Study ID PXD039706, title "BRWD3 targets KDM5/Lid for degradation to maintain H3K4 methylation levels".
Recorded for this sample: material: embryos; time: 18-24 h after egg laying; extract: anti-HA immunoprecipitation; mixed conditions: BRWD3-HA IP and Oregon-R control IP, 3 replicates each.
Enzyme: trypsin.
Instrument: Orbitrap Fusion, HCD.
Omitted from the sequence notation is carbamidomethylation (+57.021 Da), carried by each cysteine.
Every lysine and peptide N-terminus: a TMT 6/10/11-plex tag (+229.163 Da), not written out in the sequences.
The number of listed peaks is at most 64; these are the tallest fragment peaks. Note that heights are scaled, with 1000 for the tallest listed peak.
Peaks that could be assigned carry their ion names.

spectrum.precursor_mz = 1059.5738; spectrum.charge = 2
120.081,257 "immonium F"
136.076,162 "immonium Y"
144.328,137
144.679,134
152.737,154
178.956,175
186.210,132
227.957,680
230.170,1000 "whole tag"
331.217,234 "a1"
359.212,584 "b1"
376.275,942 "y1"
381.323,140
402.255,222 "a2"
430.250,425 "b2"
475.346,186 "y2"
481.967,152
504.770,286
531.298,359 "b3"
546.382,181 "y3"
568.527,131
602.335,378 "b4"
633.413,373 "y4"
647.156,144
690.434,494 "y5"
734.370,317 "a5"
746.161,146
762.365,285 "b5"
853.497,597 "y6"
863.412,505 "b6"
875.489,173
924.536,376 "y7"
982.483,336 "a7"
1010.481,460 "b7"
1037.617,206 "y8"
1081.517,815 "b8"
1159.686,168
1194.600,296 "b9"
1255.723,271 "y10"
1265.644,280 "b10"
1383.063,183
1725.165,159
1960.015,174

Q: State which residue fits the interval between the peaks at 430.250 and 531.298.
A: The peaks are 101.048 apart, matching threonine (T) with residue mass 101.048.

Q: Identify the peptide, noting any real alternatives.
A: EATACTFALAYGSAVK
Probability: 99%

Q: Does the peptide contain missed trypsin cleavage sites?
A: It has none.

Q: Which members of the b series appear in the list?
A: b1, b2, b3, b4, b5, b6, b7, b8, b9 and b10.

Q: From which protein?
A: Apolipophorins (apolpp, Q9V496), residues 3007 to 3022; number of other genes with the same peptide: 1.

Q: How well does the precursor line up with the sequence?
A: Since the calculated m/z is 1059.5689, the error works out to +4.6 ppm.